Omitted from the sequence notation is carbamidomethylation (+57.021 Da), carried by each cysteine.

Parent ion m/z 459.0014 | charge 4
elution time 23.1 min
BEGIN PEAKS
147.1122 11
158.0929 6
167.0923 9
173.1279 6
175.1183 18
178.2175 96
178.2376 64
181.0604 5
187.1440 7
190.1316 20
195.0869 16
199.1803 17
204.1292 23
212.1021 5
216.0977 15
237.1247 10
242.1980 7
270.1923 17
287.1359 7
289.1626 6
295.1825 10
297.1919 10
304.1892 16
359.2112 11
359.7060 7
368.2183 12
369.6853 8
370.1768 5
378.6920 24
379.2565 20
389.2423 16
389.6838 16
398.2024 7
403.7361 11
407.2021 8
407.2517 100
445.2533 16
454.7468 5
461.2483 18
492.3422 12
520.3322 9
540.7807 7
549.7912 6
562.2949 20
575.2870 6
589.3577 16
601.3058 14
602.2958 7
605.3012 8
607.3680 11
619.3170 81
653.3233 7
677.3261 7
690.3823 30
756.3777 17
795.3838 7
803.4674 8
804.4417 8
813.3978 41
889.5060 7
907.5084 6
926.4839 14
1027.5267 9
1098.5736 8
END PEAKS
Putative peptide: RLHLSQATLGHGTATNR
Conf.: high, 99%
Could also be: none
Modified residues: none
Chemical formula: C76H129N29O24
Precursor error: -0.0 ppm
Share of listed intensity explained: 68%
Backbone bonds with an ion: 14 of 16
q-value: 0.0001
Precursor neutral mass: 1831.976 Da
Residues whose order the peaks leave open: R1-L2, A14-T15
Explained peaks: 158.0929 -> y1-NH3; 167.0923 -> int GH-CO; 175.1183 -> y1; 195.0869 -> int GH; 204.1292 -> b3^2; 216.0977 -> int SQ; 242.1980 -> a2; 270.1923 -> b2; 287.1359 -> int SQA; 289.1626 -> y2; 295.1825 -> b5-H2O^2; 304.1892 -> b5^2; 359.2112 -> b6-H2O^2; 359.7060 -> b6-NH3^2; 368.2183 -> b6^2; 369.6853 -> y7-H2O^2; 370.1768 -> y7-NH3^2; 378.6920 -> y7^2; 379.2565 -> a3; 389.2423 -> b3-H2O; 398.2024 -> y8-H2O^2; 403.7361 -> b7^2; 407.2021 -> y8^2; 407.2517 -> b3; 445.2533 -> b8-H2O^2; 454.7468 -> prec-NH3^4; 461.2483 -> y4; 492.3422 -> a4; 520.3322 -> b4; 540.7807 -> y11-H2O^2; 549.7912 -> y11^2; 562.2949 -> y5; 589.3577 -> b5-H2O; 601.3058 -> y6-H2O; 602.2958 -> y6-NH3; 605.3012 -> y12-NH3^2; 607.3680 -> b5; 619.3170 -> y6; 756.3777 -> y7; 795.3838 -> y8-H2O; 813.3978 -> y8; 889.5060 -> b8-H2O; 907.5084 -> b8; 926.4839 -> y9; 1027.5267 -> y10; 1098.5736 -> y11

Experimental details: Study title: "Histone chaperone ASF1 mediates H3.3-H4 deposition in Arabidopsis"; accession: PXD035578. The biological source of the sample is Arabidopsis thaliana. Sample conditions: strain: Col-0; method: IP-MS, 140 min gradient, Orbitrap. Digest: trypsin. Ion dissociation was performed by HCD.